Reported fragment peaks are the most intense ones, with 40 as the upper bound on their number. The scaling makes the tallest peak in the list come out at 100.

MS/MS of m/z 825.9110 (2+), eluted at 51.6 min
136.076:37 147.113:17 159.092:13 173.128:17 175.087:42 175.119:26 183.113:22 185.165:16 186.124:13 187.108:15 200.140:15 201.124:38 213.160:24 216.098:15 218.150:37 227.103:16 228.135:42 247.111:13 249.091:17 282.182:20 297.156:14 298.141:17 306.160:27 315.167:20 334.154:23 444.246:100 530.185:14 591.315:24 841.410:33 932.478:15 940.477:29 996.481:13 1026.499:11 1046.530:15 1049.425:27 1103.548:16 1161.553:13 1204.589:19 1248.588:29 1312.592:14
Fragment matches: 147.113: y1 +K; 218.150: y2 +A; 444.246: y4 +PE; 591.315: y5 +F; 841.410: y7 +SY; 940.477: y8 +V; 1103.548: y9 +Y; 1204.589: y10 +T; 201.124: b2 +LS; 200.140: y2-H2O; 183.113: b2-H2O; 282.182: b3-H2O; 173.128: a2; 187.108: internal SV; 227.103: internal PE; 247.111: internal VM[+15.9949]; 249.091: internal M[+15.9949]T; 298.141: internal PEA; 136.076: immonium Y
Peptide: LSVM[+15.9949]TYVSYFPEAK
P(correct): 99%
Error: +3.8 ppm
Share of listed intensity explained: 54%
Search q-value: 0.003
Neutral mass: 1649.807 Da
Order taken from the database: L1-S2, V3-M4, S8-Y9, P11-E12

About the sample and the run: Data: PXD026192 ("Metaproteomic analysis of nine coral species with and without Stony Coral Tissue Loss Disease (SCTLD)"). Experimental condition: organism: Pseudodiploria clivosa; material: coral nubbin (tissue with skeleton). Protein digestion was performed with trypsin. Analysis was carried out on Orbitrap Fusion Lumos.